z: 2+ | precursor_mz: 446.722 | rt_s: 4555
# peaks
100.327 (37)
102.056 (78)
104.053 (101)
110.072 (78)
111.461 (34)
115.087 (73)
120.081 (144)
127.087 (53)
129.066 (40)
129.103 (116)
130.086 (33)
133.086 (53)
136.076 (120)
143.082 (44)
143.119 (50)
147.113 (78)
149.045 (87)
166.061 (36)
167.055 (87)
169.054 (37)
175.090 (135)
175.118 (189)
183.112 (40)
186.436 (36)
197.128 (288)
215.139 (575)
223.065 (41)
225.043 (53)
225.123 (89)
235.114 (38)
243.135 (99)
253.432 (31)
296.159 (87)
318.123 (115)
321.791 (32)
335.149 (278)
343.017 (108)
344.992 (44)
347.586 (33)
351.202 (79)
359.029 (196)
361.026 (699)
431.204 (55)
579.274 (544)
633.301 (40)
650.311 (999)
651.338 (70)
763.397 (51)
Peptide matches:
* ELAMLC(cam)R: 98%
Mods: carbamidomethylation on C6
Formula: C36H65N11O11S2
Matched intensity: 51%
Bond coverage: 5 of 6
Protein's organism: Saccharomyces cerevisiae
Order not shown by the fragments: M4-L5
Assigned peaks:
mz,ion
102.056,a_1
104.053,imm. M
175.118,y_1
215.139,a_2
225.123,b_2-18
243.135,b_2
296.159,b_3-18
318.123,y_2-17
335.149,y_2
431.204,y_3-17
579.274,y_4
650.311,y_5
763.397,y_6

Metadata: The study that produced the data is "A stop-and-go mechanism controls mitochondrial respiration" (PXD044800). Sample source (organism): Saccharomyces cerevisiae. Experimental condition: material: mitochondria. The digestion used trypsin. MS instrument: Orbitrap Exploris 480.